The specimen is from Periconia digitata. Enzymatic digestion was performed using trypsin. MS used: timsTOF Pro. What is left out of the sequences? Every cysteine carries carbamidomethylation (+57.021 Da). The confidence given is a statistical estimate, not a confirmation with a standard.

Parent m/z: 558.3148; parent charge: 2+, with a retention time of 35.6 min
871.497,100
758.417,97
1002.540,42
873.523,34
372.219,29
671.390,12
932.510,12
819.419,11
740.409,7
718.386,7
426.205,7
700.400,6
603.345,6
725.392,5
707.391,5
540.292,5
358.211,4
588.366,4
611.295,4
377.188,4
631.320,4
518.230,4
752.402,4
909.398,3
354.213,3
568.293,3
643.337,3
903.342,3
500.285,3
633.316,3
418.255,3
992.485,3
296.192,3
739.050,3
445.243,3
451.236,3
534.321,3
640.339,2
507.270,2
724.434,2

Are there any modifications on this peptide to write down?
No, there is none to report.

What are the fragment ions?
372.219 -> y4 | 671.390 -> y6 | 758.417 -> y7 | 871.497 -> y8 | 1002.540 -> y9 | 358.211 -> b3 | 445.243 -> b4 | 354.213 -> y4-H2O | 740.409 -> y7-H2O | 500.285 -> internal ISLW

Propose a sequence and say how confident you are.
IMISLWPAGK - 99%

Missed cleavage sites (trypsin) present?
Count: 0.